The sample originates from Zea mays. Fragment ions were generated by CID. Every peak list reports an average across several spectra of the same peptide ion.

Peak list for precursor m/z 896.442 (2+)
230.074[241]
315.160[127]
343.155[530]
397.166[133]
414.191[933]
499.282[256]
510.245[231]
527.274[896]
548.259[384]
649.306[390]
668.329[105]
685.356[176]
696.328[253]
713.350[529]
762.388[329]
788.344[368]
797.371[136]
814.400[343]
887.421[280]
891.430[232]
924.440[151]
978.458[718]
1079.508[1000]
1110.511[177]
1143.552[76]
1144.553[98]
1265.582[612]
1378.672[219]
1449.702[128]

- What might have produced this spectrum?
  DNLALWTSELTGGEASK, 0.99

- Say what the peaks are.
  b2 (230.074) | a3 (315.160) | b3 (343.155) | b4-17 (397.166) | b4 (414.191) | a5 (499.282) | b5-17 (510.245) | b5 (527.274) | y6 (548.259) | y7 (649.306) | a6 (685.356) | b6-17 (696.328) | b6 (713.350) | y8 (762.388) | b7-17 (797.371) | b7 (814.400) | parent-18(2+) (887.421) | y9 (891.430) | y10 (978.458) | y11 (1079.508) | b10 (1143.552) | b10 13C (1144.553) | y12 (1265.582) | y13 (1378.672) | y14 (1449.702)

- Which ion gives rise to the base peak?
  The peak at m/z 1079.508 is the ion y11, which here means the last 11 residues (TSELTGGEASK), charge 1+.

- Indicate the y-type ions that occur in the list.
  y6, y7, y8, y9, y10, y11, y12, y13 and y14.

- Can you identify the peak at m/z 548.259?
  m/z: 548.259 | Ion: y6 | Description: the last 6 residues (GGEASK), charge 1+